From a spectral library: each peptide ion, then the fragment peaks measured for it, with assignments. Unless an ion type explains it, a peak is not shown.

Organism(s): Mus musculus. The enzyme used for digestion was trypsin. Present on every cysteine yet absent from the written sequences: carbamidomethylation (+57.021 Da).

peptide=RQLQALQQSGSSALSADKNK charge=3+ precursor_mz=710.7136
> 101.071 : 35 "imm(Q)"
> 129.102 : 29 "y1-H2O"
> 130.086 : 9 "y1-NH3"
> 147.113 : 16 "y1"
> 242.150 : 12 "int QL"
> 244.128 : 8 "y2-NH3"
> 257.124 : 12 "int QQ"
> 261.155 : 15 "y2"
> 263.658 : 10 "b4++"
> 299.176 : 23 "b5++"
> 313.186 : 7 "int LQA"
> 355.719 : 22 "b6++"
> 388.219 : 7 "y7++"
> 389.250 : 24 "y3"
> 398.252 : 13 "b3"
> 419.748 : 16 "b7++"
> 467.259 : 9 "y9++"
> 483.776 : 12 "b8++"
> 504.280 : 12 "y4"
> 510.767 : 8 "y10++"
> 526.310 : 41 "b4"
> 527.295 : 16 "b9++"
> 546.803 : 8 "b10-H2O++"
> 569.355 : 12 "a5"
> 575.316 : 15 "y5"
> 582.798 : 11 "y12++"
> 597.347 : 100 "b5"
> 637.817 : 7 "y13-H2O++"
> 638.318 : 12 "y13-NH3++"
> 662.346 : 54 "y6"
> 669.346 : 7 "b13-H2O++"
> 678.352 : 26 "b13++"
> 701.846 : 25 "y14-H2O++"
> 702.339 : 21 "y14-NH3++"
> 704.704 : 7 "parent-H2O+++"
> 705.038 : 14 "parent-NH3+++"
> 775.432 : 40 "y7"
> 810.500 : 8 "a7"
> 838.489 : 77 "b7"
> 846.468 : 28 "y8"
> 933.499 : 29 "y9"
> 966.547 : 20 "b8"
> 1020.529 : 19 "y10"
> 1053.578 : 9 "b9"
> 1077.553 : 43 "y11"
> 1110.604 : 8 "b10"
> 1164.585 : 46 "y12"
> 1275.622 : 14 "y13-NH3"
> 1292.642 : 13 "y13"
Reliability: high, 99%

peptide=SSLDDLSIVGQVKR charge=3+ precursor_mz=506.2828
> 147.076 : 58 "a2"
> 175.071 : 37 "b2"
> 175.119 : 70 "y1"
> 270.144 : 14 "b3-H2O"
> 294.181 : 36 "y5++"
> 298.139 : 9 "int SLD-H2O"
> 316.150 : 15 "int SLD"
> 343.718 : 15 "y6++"
> 344.145 : 44 "int LDD"
> 400.260 : 8 "y7++"
> 402.281 : 8 "y3"
> 431.175 : 16 "int SLDD"
> 443.777 : 17 "y8++"
> 500.320 : 13 "y9++"
> 530.336 : 9 "y4"
> 557.830 : 11 "y10++"
> 587.361 : 95 "y5"
> 615.347 : 26 "y11++"
> 671.887 : 13 "y12++"
> 686.429 : 100 "y6"
> 799.512 : 35 "y7"
> 886.546 : 58 "y8"
Reliability: high, 99%

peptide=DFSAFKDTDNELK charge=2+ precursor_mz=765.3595
> 102.055 : 21 "imm(E)"
> 120.081 : 41 "imm(F)"
> 129.102 : 88 "y1-H2O"
> 130.086 : 29 "y1-NH3"
> 147.113 : 63 "y1"
> 159.075 : 14 "int SA"
> 235.107 : 100 "a2"
> 244.092 : 10 "int NE"
> 260.197 : 42 "y2"
> 263.102 : 52 "b2"
> 276.171 : 17 "int FK"
> 332.124 : 51 "b3-H2O"
> 350.134 : 31 "b3"
> 403.161 : 46 "b4-H2O"
> 421.170 : 15 "b4"
> 503.283 : 28 "y4"
> 555.278 : 13 "y9++"
> 590.795 : 14 "y10++"
> 634.312 : 41 "y11++"
> 707.845 : 18 "y12++"
> 719.358 : 27 "y6"
> 756.846 : 17 "parent-NH3++"
> 811.365 : 10 "b7"
> 816.375 : 11 "y7-H2O"
> 834.382 : 51 "y7"
> 962.479 : 52 "y8"
> 1027.435 : 20 "b9"
> 1109.545 : 41 "y9"
> 1180.585 : 17 "y10"
> 1267.617 : 21 "y11"
> 1270.526 : 17 "b11"
Reliability: high, 99%